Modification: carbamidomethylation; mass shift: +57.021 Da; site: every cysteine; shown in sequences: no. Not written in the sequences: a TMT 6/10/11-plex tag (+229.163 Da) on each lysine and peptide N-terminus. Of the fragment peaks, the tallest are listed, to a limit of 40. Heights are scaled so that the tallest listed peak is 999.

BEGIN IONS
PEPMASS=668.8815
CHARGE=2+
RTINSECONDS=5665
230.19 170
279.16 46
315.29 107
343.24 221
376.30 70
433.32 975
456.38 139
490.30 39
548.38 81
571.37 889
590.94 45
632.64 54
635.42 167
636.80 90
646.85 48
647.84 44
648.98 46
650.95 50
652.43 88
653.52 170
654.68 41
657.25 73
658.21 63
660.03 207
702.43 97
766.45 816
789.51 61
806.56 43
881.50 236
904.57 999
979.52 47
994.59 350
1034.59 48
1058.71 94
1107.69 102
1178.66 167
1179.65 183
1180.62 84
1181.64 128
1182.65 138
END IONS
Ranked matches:
  ILDMSDGK, probability 99%
Precursor error: +0.8 ppm
Explained intensity: 72%
Bond coverage: 7 of 7
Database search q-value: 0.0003
Protein match: Centrosome-associated protein 350 (CEP350, Q5VT06)
Taxon: Homo sapiens
Observed mass: 1335.748 Da
Stretches of unproven order: none
Assignments: 376.30 [y1], 433.32 [y2], 548.38 [y3], 635.42 [y4], 766.45 [y5], 881.50 [y6], 994.59 [y7], 343.24 [b1], 456.38 [b2], 571.37 [b3], 702.43 [b4], 789.51 [b5], 904.57 [b6], 315.29 [a1], 660.03 [prec-H2O++]

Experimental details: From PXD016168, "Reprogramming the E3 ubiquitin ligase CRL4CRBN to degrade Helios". Source organism: Homo sapiens. Conditions of this sample: run type: fraction series; strain: Jurkat; material: cells; health: T-cell acute lymphoblastic leukemia cell line; time: 4 hours; tmt channels: vehicle (DMSO) x3, ALV1 1 µM, ALV2 1 µM; fraction: 24. The digesting enzyme was trypsin. Run on Orbitrap Fusion Lumos, fragmented with CID. Fragment masses are of low resolution, good to about 0.5 m/z.